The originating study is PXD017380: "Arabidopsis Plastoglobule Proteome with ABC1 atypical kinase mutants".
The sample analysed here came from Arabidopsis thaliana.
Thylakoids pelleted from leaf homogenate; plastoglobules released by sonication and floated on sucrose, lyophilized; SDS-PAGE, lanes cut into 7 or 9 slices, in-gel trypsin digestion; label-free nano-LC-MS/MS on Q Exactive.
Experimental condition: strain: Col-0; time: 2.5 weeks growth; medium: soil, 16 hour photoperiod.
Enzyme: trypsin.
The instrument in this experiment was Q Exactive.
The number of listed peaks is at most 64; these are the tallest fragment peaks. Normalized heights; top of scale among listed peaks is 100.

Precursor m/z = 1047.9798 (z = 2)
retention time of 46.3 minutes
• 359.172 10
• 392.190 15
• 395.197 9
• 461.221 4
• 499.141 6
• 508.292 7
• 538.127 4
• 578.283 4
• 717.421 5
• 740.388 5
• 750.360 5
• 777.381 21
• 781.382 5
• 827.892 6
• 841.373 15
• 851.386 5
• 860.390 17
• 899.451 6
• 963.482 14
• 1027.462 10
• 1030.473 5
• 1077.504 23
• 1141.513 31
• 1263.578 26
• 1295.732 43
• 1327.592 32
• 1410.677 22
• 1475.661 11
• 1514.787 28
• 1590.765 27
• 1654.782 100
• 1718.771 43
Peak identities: 395.197 (y3) | 841.373 (y7) | 1027.462 (y8) | 1141.513 (y9) | 1327.592 (y10) | 1718.771 (y13) | 777.381 (y7-CH4SO) | 1077.504 (y9-CH4SO) | 1654.782 (y13-CH4SO) | 851.386 (y13-NH3++) | 359.172 (b4-H2O) | 750.360 (b7-H2O)
Candidate: FGTAPFFWNWGM(ox)EIM(ox)TK
Chance of being right: 90%
Elemental formula: C100H135N21O25S2
Explained intensity: 54%
Backbone bonds with an ion: 6 of 16
Measured neutral mass: 2093.945 Da